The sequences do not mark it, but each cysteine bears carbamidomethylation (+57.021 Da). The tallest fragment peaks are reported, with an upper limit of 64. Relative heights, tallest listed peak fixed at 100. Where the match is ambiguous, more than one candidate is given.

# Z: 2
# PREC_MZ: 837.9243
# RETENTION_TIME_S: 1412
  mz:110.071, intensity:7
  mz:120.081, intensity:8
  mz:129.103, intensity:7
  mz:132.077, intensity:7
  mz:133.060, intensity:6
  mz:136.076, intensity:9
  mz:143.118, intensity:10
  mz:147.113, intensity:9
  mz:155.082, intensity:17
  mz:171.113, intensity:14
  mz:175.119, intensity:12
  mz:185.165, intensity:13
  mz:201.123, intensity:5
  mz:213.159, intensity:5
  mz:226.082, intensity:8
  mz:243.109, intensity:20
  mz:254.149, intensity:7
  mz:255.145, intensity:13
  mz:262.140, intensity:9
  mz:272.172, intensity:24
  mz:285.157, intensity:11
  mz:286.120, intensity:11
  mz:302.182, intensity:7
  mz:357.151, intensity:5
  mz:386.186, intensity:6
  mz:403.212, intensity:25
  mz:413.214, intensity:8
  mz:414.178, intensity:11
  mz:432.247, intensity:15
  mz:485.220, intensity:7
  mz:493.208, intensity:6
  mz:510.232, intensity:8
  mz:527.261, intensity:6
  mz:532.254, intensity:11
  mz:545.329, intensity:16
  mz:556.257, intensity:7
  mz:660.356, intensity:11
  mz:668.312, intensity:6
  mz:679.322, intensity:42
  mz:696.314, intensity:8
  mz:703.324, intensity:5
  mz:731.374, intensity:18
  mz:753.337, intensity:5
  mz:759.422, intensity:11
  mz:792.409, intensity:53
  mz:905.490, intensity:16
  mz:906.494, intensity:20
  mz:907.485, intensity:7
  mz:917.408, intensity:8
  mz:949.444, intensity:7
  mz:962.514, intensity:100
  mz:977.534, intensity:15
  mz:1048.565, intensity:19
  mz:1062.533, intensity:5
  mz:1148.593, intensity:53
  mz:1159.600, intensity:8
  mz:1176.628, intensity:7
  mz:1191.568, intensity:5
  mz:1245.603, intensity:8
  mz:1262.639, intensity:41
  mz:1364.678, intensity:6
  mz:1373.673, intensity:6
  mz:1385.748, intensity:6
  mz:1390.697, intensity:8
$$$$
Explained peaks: y1+ = 175.119; y2+ = 272.172; y3+ = 403.212; y4+ = 532.254; y5+ = 679.322; y6+ = 792.409; y7+ = 905.490; y8+ = 962.514; y9+ = 1148.593; y10+ = 1262.639; y11+ = 1390.697; b2+ = 171.113; b3+ = 285.157; b4+ = 413.214; b5+ = 527.261; y2-NH3+ = 255.145; y3-NH3+ = 386.186; y10-NH3+ = 1245.603; y11-NH3+ = 1373.673; b5-NH3+ = 510.232; b6-NH3+ = 696.314; b7-NH3+ = 753.337; a2+ = 143.118; internal NQ = 243.109; internal NQN = 357.151; imm. F = 120.081
Likeliest peptide: VANQNWGIIFEMPR (near certain, 99%)
Formula: C76H115N21O20S | Theoretical neutral mass: 1673.8348 Da | Error: -0.4 ppm | Matched intensity: 60% | Protein's organism: Vibrio cholerae | Measured neutral mass: 1673.834 Da | Order taken from the database: V1-A2

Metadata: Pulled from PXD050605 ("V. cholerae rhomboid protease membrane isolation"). Organism of origin: Vibrio cholerae O1 biovar El Tor str. N16961. The sample: strain: N16961; material: membrane fraction; fraction: gel band 10. The peptides come from proteins digested with trypsin. MS used: Orbitrap Fusion Lumos.